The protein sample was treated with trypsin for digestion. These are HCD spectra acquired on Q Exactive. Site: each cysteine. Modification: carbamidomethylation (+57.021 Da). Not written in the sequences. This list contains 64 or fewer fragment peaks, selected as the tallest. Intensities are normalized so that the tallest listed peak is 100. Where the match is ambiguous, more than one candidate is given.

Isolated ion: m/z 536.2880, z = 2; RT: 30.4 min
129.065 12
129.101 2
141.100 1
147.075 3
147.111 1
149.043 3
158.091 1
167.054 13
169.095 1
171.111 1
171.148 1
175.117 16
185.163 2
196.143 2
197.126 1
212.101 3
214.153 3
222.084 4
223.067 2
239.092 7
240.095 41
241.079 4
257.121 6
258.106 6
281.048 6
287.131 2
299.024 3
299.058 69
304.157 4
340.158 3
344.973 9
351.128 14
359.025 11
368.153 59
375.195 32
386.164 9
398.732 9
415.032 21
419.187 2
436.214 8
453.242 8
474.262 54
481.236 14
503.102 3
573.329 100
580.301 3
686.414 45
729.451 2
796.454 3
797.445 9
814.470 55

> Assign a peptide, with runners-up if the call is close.
1. EQQIVVAER - 0.90

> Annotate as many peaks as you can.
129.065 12 unassigned
129.101 2 unassigned
141.100 1 unassigned
147.075 3 unassigned
147.111 1 unassigned
149.043 3 unassigned
158.091 1 y1-NH3
167.054 13 unassigned
169.095 1 unassigned
171.111 1 internal VA
171.148 1 unassigned
175.117 16 y1
185.163 2 unassigned
196.143 2 unassigned
197.126 1 unassigned
212.101 3 unassigned
214.153 3 unassigned
222.084 4 unassigned
223.067 2 unassigned
239.092 7 unassigned
240.095 41 b2-H2O
241.079 4 b2-NH3
257.121 6 internal QQ
258.106 6 b2
281.048 6 unassigned
287.131 2 y2-NH3
299.024 3 unassigned
299.058 69 unassigned
304.157 4 y2
340.158 3 unassigned
344.973 9 unassigned
351.128 14 unassigned
359.025 11 unassigned
368.153 59 b3-H2O
375.195 32 y3
386.164 9 b3
398.732 9 y7-H2O++
415.032 21 unassigned
419.187 2 unassigned
436.214 8 unassigned
453.242 8 unassigned
474.262 54 y4
481.236 14 b4-H2O
503.102 3 unassigned
573.329 100 y5
580.301 3 b5-H2O
686.414 45 y6
729.451 2 unassigned
796.454 3 y7-H2O
797.445 9 y7-NH3
814.470 55 y7

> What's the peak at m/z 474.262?
Ion: y4. m/z: 474.262. Corresponds to the last 4 residues (VAER), charge 1+.

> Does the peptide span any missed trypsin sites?
No.

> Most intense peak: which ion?
The peak at m/z 573.329 is the ion y5, which here means the last 5 residues (VVAER), charge 1+.

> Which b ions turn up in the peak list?
b2 and b3.